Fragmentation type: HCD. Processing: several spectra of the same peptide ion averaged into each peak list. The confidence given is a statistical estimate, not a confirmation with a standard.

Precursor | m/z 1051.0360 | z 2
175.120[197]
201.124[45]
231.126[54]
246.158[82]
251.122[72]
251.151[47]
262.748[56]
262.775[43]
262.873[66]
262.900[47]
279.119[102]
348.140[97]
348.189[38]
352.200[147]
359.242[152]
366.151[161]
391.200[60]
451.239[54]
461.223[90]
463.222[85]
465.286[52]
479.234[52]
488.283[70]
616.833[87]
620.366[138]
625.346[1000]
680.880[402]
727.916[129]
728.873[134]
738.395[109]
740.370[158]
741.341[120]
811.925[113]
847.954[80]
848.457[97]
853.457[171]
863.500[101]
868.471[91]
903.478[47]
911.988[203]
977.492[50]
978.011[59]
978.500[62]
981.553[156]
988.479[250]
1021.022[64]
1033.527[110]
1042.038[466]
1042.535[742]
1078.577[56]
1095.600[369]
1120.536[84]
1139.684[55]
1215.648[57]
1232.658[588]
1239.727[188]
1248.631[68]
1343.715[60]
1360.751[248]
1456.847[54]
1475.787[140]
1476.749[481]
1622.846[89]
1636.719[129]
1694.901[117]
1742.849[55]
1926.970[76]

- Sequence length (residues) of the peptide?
  Length: 17 residues.

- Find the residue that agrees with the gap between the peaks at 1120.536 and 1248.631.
  The peaks are 128.095 apart, matching lysine (K) with residue mass 128.095.

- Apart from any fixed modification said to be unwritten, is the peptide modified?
  The answer is no.

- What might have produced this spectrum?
  FMSLFDKHNKLDHEIAR
Confidence in the match: very high

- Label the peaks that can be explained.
  175.12	y1
201.12	internal SL
246.16	y2
251.12	a2
279.12	b2
348.14	b3-H2O
348.19	internal SLF
359.24	y3
366.15	b3
391.20	internal FDK
451.24	a4
461.22	b4-H2O
463.22	internal SLFD
479.23	b4
488.28	y4
616.83	y10++
625.35	y5
680.88	y11++
738.40	y12++
740.37	y6
741.34	b6
811.93	y13++
853.46	y7
868.47	y14++
903.48	y15-NH3++
911.99	y15++
981.55	y8
988.48	b8-H2O
1042.04	p-H2O++
1042.54	p-NH3++
1078.58	y9-NH3
1095.60	y9
1120.54	b9
1215.65	y10-NH3
1232.66	y10
1248.63	b10
1343.72	b11-H2O
1360.75	y11
1475.79	y12
1476.75	b12
1622.85	y13
1742.85	b14
1926.97	b16

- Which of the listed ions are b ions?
  b2, b3, b4, b6, b9, b10, b12, b14 and b16.

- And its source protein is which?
  Uncharacterized protein YdcH (ydcH, P0ACW6), residues 19 to 35.